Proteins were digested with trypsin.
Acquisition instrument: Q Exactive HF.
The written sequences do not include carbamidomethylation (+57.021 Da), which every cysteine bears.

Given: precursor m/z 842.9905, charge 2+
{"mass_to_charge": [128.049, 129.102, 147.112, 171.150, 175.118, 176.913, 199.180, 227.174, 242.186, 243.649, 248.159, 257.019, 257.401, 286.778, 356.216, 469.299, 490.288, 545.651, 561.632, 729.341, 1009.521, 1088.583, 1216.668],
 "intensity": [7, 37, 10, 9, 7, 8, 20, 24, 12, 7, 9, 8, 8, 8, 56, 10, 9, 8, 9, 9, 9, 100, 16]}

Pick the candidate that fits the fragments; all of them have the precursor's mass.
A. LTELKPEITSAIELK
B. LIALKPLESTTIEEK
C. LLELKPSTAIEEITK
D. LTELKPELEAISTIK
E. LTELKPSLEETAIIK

C (LLELKPSTAIEEITK). Match counts for b and y ions: 1 for A, 2 for B, 8 for C, 1 for D and 1 for E.

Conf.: 0.99
Fragment annotation: 129.102 is y1-H2O; 147.112 is y1; 199.180 is a2; 227.174 is b2; 242.186 is internal LK; 248.159 is y2; 356.216 is b3; 469.299 is b4; 490.288 is y4; 1088.583 is y10; 1216.668 is y11